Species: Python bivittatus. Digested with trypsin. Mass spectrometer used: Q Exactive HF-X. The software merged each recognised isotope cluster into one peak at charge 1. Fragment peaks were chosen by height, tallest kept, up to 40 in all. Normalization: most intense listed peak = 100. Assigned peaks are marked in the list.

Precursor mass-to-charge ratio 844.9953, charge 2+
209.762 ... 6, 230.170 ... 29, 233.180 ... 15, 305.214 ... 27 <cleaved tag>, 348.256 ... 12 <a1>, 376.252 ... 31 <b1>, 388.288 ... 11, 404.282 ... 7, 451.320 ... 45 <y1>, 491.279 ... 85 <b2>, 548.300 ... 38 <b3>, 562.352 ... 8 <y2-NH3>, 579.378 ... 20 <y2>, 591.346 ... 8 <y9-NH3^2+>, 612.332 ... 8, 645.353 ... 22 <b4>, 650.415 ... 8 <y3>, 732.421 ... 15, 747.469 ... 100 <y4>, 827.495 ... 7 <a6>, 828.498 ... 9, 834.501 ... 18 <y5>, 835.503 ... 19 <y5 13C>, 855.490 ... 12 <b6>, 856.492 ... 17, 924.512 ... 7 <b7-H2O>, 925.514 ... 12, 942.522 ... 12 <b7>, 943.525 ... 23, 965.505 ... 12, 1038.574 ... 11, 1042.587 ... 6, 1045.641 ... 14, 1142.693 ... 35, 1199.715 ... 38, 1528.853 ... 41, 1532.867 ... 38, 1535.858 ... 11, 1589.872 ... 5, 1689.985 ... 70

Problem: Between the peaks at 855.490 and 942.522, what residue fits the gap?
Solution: Delta = 87.032; match: serine (S) (residue mass 87.032).

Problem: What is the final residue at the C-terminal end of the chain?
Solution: Lysine [K].

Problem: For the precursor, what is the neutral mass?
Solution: It comes to 1687.976 Da, via (m/z − 1.00728) × 2.

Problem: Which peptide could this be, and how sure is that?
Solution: [+304.2071]-ADGPPLSPAQK[+304.2071]
Probability correct: 0.99
Alternative assignments: -

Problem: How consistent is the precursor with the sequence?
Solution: Against the calculated m/z of 844.9950, the error is +0.4 ppm.

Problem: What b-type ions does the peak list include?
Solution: b1, b2, b3, b4, b6 and b7.